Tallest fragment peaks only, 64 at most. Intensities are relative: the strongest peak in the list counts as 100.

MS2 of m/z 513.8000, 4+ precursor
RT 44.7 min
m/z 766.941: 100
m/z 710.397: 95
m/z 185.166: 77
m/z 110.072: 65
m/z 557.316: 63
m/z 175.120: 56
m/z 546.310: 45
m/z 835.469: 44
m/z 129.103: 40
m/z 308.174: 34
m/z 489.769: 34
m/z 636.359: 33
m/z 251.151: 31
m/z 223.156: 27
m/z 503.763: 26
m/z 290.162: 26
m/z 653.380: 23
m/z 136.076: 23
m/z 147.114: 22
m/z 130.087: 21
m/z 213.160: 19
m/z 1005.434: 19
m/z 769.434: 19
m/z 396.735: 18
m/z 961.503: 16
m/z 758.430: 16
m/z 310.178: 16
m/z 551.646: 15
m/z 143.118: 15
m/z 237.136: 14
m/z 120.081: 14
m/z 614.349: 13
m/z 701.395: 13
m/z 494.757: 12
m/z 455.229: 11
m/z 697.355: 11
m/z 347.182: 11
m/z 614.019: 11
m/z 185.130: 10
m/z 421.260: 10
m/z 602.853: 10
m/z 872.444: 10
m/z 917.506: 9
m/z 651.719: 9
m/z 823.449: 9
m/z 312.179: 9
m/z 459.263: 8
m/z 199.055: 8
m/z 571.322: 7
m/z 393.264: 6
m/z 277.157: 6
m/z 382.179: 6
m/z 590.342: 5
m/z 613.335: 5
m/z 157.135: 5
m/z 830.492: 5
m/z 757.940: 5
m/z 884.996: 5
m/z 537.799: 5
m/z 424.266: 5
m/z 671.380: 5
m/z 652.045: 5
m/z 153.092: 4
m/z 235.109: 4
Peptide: VLAVHLNTLLGERPVQHR - 90%
Theoretical neutral mass: 2051.1752 Da
Source protein: Macrophage-capping protein (CAPG, P40121)
Position in protein: 79-96
Taxon: Homo sapiens
Order not fixed by the main ion series: G11-E12, P14-Q16
Peak assignments: 110.07 (imm H); 157.14 (internal-LA-CO); 175.12 (y1); 185.13 (internal-LA); 185.17 (a2); 213.16 (b2); 223.16 (internal-HL-CO); 237.14 (internal-VH); 251.15 (internal-HL); 308.17 (internal-AVH); 312.18 (y2); 396.74 (y6 2+); 421.26 (internal-LAVH); 489.77 (y8 2+); 537.80 (y9-NH3 2+); 546.31 (y9 2+); 557.32 (y14 3+); 590.34 (y15 3+); 602.85 (y10 2+); 614.02 (y16 3+); 614.35 (y16 3+ isotope); 636.36 (y5); 651.72 (y17 3+); 653.38 (y11 2+); 701.40 (y12-H2O 2+); 710.40 (y12 2+); 757.94 (y13-H2O 2+); 758.43 (y13-NH3 2+); 766.94 (y13 2+); 830.49 (b8-H2O); 835.47 (y14 2+); 885.00 (y15 2+); 961.50 (y8-NH3)

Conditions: Organism: Homo sapiens. The method of fragmentation was HCD.